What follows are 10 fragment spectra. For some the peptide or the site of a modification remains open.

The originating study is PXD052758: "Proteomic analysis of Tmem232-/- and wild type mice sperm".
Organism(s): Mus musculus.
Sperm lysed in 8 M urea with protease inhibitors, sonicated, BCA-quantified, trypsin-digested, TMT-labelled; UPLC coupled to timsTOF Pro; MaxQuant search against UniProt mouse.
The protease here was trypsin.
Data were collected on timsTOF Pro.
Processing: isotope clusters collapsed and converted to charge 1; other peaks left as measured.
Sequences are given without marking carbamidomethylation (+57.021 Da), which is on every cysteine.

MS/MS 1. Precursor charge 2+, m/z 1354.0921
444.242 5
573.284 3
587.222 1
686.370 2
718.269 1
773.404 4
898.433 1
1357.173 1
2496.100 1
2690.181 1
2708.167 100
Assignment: DPSTGEMEEESTDENGLLSLEPAEK (confidence 90%)
Mods: none | Theoretical neutral mass: 2706.1702 Da | Neutral mass: 2706.170 Da
Ion assignments:
ion	m/z
y4	444.242
y5	573.284
y6	686.370
y7	773.404
b6	587.222
b7	718.269

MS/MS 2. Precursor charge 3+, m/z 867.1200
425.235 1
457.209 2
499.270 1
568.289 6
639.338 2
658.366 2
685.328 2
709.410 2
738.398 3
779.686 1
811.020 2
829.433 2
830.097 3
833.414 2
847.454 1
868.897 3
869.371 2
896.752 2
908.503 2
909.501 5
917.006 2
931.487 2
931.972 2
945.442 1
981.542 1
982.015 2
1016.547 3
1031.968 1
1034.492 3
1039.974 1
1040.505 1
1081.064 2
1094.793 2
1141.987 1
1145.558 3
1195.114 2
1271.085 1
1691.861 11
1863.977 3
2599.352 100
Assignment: LPVEEAVGIPNIPVHPIGYNDAER (confidence 90%)
Mods: none | Theoretical neutral mass: 2598.3442 Da | Neutral mass: 2598.338 Da
Ion assignments:
ion	m/z
y9	1034.492
y15	1691.861
y17²⁺	931.487
y19²⁺	1016.547
y20²⁺	1081.064
y21²⁺	1145.558
y22²⁺	1195.114
y23³⁺	829.433
b5	568.289
b6	639.338
b7	738.398
b9	908.503
b18²⁺	917.006
precursor	2599.352
int. PNIPVH	658.366

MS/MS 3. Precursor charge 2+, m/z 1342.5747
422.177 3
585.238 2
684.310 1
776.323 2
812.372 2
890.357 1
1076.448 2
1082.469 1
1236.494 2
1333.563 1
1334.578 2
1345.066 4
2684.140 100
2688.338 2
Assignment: TCGTVQENWVCLTCYQVYCSR (confidence 90%)
Mods: only the fixed ones | Theoretical neutral mass: 2683.1287 Da | Neutral mass: 2683.135 Da
Ion assignments:
ion	m/z
y3	422.177
y4	585.238
y5	684.310
y6	812.372
y9	1236.494
b7	776.323
b8	890.357
b9	1076.448
precursor-H2O²⁺	1333.563

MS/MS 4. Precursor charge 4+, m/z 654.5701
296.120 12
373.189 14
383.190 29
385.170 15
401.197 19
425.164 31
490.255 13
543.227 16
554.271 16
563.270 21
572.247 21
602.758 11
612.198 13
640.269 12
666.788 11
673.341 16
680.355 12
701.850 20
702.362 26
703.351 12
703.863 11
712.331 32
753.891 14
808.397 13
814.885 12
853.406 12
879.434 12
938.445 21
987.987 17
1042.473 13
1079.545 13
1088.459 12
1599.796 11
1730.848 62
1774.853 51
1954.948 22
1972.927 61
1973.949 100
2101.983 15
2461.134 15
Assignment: EALSIEPTDAWSVHTVAHVHEMR (confidence 90%)
Mods: none | Theoretical neutral mass: 2614.2598 Da | Neutral mass: 2614.251 Da
Ion assignments:
ion	m/z
y6	808.397
y7	879.434
y9	1079.545
y12²⁺	701.850
y15	1774.853
y16²⁺	938.445
y17	1972.927
y18	2101.983
b4	401.197
y17-H2O	1954.948
y18-H2O²⁺	1042.473
b4-H2O	383.190
int. WSV	373.189
int. PTDA	385.170

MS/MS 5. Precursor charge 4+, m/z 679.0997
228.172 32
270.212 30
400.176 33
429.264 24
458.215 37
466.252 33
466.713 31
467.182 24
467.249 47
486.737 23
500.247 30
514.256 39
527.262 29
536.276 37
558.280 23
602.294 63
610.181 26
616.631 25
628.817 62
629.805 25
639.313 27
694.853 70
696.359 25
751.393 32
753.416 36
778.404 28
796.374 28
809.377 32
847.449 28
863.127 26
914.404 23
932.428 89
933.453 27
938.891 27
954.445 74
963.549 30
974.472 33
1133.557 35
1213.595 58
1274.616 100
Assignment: ETLDRIDEVAALIAATVHDVDHPGR (confidence 90%)
Mods: none | Theoretical neutral mass: 2712.3831 Da | Neutral mass: 2712.370 Da
Ion assignments:
ion	m/z
y4	466.252
y8	932.428
y8²⁺	466.713
y11²⁺	602.294
y12	1274.616
b8²⁺	486.737
b9²⁺	536.276
b11	1213.595
y8-H2O	914.404
y8-NH3²⁺	458.215
y12-H2O²⁺	628.817
b8-H2O	954.445
b9-H2O²⁺	527.262
int. DRID	500.247
int. RIDE	514.256

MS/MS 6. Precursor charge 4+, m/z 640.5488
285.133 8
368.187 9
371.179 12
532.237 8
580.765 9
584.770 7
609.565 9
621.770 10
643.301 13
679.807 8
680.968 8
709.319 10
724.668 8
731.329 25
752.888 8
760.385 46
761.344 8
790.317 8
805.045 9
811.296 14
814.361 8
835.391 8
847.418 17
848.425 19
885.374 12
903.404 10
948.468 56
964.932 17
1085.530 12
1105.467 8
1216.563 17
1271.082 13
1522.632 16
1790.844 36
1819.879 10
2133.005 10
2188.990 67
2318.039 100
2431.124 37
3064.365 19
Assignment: GALEGGFHFDLSDGAHTSPGHFFR (confidence 90%)
Mods: none | Theoretical neutral mass: 2558.1727 Da | Neutral mass: 2558.166 Da
Ion assignments:
ion	m/z
y6	760.385
y7	847.418
y8	948.468
y9	1085.530
y16	1790.844
y17³⁺	643.301
y20	2188.990
y21	2318.039
y22	2431.124
int. FH	285.133

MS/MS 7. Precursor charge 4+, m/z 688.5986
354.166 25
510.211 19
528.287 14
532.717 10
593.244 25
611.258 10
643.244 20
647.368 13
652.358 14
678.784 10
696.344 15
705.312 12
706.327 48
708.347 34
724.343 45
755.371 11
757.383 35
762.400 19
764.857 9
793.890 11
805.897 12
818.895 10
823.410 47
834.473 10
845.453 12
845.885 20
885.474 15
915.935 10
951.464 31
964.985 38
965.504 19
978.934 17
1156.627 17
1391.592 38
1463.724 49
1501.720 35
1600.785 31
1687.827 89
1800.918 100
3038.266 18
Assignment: [Acetyl]-AHCVTLVQLSVSCEHLIDKDIGSK (confidence 90%)
Mods: acetylation on the N-terminus | Theoretical neutral mass: 2750.3731 Da | Neutral mass: 2750.365 Da
Ion assignments:
ion	m/z
y6	647.368
y7	762.400
y13	1501.720
y14	1600.785
y15	1687.827
y16	1800.918
y17²⁺	964.985
b4	510.211
b5	611.258
b6	724.343
b7	823.410
b8	951.464
b5-H2O	593.244
b6-H2O	706.327
a6	696.344

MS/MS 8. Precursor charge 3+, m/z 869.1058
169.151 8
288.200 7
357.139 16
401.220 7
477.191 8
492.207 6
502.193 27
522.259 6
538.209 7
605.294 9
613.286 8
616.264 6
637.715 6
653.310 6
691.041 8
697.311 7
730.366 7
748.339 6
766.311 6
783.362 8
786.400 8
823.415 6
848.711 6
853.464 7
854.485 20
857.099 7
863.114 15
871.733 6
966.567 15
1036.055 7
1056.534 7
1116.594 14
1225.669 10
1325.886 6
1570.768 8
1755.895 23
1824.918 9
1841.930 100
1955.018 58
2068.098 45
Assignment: ESGTYILSSVDDIQMLLDDHIIK (confidence 90%)
Mods: none | Theoretical neutral mass: 2604.2993 Da | Neutral mass: 2604.296 Da
Ion assignments:
ion	m/z
y7	853.464
y8	966.567
y10	1225.669
y16	1841.930
y17	1955.018
y18	2068.098
b5	538.209
y16-NH3	1824.918
b4-H2O	357.139
precursor-H2O³⁺	863.114

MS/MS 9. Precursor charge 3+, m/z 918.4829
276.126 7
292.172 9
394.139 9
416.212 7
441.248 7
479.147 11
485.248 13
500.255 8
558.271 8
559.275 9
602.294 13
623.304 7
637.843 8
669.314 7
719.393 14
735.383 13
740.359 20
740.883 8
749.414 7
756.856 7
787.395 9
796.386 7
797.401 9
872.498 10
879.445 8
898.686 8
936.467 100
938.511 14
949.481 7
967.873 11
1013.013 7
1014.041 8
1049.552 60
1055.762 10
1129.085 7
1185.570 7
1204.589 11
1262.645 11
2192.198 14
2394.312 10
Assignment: TKGPDFILEDSIFQILGGSIHYFR (confidence 90%)
Mods: none | Theoretical neutral mass: 2752.4225 Da | Neutral mass: 2752.427 Da
Ion assignments:
ion	m/z
y3	485.248
y5	735.383
y7	879.445
y8	936.467
y9	1049.552
y12²⁺	719.393
y22²⁺	1262.645
b8	872.498
b11²⁺	602.294
b11-H2O	1185.570
b14-H2O²⁺	787.395

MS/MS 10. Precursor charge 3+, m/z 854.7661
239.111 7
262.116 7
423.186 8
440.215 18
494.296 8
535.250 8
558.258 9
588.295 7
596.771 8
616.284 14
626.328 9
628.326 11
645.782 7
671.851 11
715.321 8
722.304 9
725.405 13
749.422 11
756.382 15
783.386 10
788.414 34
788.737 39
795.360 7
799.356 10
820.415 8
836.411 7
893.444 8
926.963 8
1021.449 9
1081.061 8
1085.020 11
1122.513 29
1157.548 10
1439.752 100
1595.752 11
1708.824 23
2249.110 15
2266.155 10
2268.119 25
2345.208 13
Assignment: AGAPPGLFNVVQGGAATGQFLCHHR (confidence 60%)
Neutral mass: 2561.276 Da
Ion assignments:
ion	m/z
y21	2266.155
y21-NH3	2249.110
y22-H2O	2345.208